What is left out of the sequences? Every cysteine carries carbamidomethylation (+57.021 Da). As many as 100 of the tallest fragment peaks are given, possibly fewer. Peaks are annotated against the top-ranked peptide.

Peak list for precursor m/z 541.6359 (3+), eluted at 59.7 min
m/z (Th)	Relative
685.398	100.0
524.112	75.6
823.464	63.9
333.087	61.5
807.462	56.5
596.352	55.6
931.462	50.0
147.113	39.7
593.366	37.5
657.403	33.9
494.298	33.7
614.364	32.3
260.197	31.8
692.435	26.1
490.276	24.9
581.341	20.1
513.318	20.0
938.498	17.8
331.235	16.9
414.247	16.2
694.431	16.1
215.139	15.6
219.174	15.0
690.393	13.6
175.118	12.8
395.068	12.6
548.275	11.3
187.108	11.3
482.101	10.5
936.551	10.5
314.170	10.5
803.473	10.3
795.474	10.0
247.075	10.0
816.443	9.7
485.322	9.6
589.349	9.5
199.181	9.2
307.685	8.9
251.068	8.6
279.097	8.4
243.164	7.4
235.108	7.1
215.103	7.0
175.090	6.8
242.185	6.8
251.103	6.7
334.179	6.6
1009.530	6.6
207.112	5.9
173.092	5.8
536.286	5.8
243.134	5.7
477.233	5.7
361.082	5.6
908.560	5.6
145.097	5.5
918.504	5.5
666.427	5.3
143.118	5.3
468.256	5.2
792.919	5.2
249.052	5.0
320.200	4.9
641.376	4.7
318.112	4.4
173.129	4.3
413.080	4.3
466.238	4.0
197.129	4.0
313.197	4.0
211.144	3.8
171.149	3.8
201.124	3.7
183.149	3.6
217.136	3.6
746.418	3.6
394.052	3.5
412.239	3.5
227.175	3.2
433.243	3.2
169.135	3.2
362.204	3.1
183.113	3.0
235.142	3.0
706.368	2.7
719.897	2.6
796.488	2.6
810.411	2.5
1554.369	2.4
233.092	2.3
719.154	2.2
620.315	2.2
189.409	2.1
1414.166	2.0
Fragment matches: TA-CO internal 145.097, y1 147.113, TA internal 173.092, TV-CO internal 173.129, TV-H2O internal 183.113, DV-CO internal 187.108, TV internal 201.124, YA-CO internal 207.112, DV internal 215.103, YA internal 235.108, y2-H2O 242.185, MD internal 247.075, y2 260.197, b5²⁺ 307.685, b2 313.197, DVV internal 314.170, AMD internal 318.112, y3 331.235, VYA internal 334.179, b3 414.247, VVYA internal 433.243, b8²⁺ 466.238, DVVY internal 477.233, a4 485.322, y4 494.298, b4 513.318, y5 593.366, b5-H2O 596.352, b5 614.364, a6 657.403, b6 685.398, y6 692.435, y7 807.462, b7 816.443, b8 931.462, y8 938.498, y9 1009.530
Peptide: RK[Formyl]TVTAMDVVYALK [90%]
Modified residues: formylation on K2
Chemical formula: C72H123N19O21S
Precursor error: -0.2 ppm
Explained intensity: 55%
From protein: Histone H4 (H4C1, P62805)
Protein's organism: Homo sapiens
Observed mass: 1621.886 Da

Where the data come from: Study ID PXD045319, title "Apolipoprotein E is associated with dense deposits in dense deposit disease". Species of origin: Homo sapiens. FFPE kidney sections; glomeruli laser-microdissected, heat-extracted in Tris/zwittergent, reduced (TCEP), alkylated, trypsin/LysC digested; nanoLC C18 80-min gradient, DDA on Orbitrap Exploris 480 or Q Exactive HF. Proteolysis: trypsin.